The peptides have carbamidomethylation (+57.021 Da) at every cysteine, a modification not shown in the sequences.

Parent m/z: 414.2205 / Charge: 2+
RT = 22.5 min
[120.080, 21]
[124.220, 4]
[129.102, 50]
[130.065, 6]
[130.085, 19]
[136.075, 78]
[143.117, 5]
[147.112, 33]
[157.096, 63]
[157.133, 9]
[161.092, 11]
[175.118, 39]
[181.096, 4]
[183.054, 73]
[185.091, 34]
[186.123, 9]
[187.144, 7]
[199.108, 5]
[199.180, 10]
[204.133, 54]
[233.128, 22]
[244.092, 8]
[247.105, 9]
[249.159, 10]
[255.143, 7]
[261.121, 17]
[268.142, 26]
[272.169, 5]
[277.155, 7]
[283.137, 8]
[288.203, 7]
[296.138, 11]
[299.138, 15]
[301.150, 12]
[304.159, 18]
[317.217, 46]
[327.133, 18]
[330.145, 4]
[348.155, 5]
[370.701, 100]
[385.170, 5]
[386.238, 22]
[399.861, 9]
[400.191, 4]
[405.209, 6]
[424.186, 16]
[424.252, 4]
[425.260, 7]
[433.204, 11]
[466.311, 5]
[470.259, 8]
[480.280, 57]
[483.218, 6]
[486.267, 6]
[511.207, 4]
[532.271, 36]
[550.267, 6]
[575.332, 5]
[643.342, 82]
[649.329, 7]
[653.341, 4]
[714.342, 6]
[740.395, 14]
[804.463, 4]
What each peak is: 370.70 y6++, 643.34 y5+, 136.08 imm Y, 157.10 a2+, 480.28 y4+, 204.13 y2+, 129.10 y1-H2O+, 317.22 y3+, 185.09 b2+, 147.11 y1+, 233.13 PY-CO internal, 130.09 y1-NH3+, 327.13 YY internal, 261.12 PY internal, 424.19 PYY internal, 299.14 YY-CO internal, 740.40 y6+, 249.16 YL-CO internal, 186.12 y2-H2O+, 277.16 YL internal, 405.21 parent-H2O++, 348.16 b3+, 330.15 b3-H2O+
Best candidate: SPYYLGK
Confidence: high
Modifications: none
Elemental formula: C40H58N8O11
Calculated monoisotopic mass: 826.4225 Da
Precursor error: +4.8 ppm
Bonds covered: 6 of 6
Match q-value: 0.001
Protein: Target of ERK kinase mpk-1 (toe-2, H2KZH5)
Species: Caenorhabditis elegans
Measured neutral mass: 826.426 Da

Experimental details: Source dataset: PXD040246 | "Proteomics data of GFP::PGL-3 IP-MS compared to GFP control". The analysed material came from Caenorhabditis elegans. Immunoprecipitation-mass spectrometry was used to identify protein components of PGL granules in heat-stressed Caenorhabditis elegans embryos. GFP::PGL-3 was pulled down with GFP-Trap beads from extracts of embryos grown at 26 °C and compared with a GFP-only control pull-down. Recorded for this sample: material: embryos; treatment: heat stress (26 °C); extract: GFP-Trap immunoprecipitation. The proteins underwent trypsin digestion. The fragmentation method was HCD, and the measurements were made on Orbitrap Exploris 480.